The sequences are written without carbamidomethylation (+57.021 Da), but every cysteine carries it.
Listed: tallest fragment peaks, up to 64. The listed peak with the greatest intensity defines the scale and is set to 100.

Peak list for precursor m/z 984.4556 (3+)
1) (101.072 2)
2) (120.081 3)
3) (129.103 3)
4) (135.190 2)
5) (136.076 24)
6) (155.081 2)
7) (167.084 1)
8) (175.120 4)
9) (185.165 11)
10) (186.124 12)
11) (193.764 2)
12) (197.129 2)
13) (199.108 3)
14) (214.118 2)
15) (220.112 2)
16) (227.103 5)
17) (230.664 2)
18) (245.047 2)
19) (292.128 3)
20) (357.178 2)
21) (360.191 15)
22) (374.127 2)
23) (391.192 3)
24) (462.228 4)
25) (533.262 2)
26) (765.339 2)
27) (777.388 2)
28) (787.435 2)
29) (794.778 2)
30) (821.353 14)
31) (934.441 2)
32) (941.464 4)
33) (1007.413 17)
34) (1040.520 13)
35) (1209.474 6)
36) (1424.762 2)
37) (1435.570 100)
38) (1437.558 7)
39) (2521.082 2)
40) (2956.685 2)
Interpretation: LVEGALGEDGVYLTVPESDGEGCAAASER, probability 0.90
Mods: only the fixed ones
Formula: C123H195N33O49S
From protein: EF-hand domain-containing protein (Tb03.28C22.730, Q57WB3)
Position in protein: 136-164
Taxon: Trypanosoma brucei
Stretches of unproven order: L1-V11, Y12-V15, P16-E17, S18-D19, G20-E21, G22-A24, S27-E28
Assigned peaks:
- 1435.570: y14
- 136.076: imm. Y
- 1007.413: y10
- 821.353: y8
- 1040.520: b11
- 185.165: a2
- 1209.474: y12
- 227.103: internal-PE
- 462.228: y4
- 175.120: y1
- 391.192: y3
- 199.108: internal-PE-CO
- 214.118: internal-AAA
- 533.262: y5
- 197.129: internal-VP
- 357.178: internal-VEGA

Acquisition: The sample comes from Trypanosoma brucei. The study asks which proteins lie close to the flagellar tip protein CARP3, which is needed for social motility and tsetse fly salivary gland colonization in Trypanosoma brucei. Experimental condition: material: cells; time: bloodstream form. Digestion enzyme: trypsin. Acquisition instrument: Q Exactive. Fragment m/z values are singly charged equivalents where a charge could be assigned, and as recorded otherwise.